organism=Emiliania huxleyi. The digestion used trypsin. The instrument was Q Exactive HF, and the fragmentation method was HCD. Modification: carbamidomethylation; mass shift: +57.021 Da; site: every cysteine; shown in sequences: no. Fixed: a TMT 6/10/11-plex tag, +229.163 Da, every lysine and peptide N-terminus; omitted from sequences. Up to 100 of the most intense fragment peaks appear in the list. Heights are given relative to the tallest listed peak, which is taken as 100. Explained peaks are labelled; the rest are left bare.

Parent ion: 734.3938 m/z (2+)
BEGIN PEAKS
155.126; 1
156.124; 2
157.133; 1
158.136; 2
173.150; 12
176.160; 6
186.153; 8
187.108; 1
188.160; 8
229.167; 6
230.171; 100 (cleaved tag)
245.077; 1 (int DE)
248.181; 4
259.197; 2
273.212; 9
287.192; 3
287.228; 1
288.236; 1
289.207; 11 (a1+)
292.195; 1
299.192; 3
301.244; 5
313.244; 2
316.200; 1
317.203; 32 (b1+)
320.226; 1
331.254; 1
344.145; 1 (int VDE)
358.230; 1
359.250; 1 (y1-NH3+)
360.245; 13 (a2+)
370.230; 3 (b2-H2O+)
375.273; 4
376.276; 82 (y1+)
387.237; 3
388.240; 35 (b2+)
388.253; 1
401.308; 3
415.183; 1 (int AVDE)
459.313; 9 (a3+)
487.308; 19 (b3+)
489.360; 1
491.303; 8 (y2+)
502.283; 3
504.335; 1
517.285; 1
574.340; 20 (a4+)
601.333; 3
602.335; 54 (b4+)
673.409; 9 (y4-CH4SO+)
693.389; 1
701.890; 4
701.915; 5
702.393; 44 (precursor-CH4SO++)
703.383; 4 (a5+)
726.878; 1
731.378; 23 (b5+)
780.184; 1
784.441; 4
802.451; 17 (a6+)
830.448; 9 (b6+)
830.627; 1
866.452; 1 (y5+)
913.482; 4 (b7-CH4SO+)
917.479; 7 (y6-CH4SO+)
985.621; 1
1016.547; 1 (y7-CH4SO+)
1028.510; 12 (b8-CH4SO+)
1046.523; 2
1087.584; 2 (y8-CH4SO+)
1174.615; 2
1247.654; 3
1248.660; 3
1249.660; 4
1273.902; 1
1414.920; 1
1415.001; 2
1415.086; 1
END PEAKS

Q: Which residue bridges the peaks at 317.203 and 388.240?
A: That is a gap of 71.037, so it matches alanine (A) (residue mass 71.037).

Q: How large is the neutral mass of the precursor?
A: 1466.773 Da, from (m/z − 1.00728) × 2.

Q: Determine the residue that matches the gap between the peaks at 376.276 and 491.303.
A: Here the gap is 115.027, a match for aspartate (D) with its residue mass of 115.027.

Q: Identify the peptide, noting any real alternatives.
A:
  SAVDEVM(ox)DK: near certain

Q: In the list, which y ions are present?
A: y1, y2 and y5.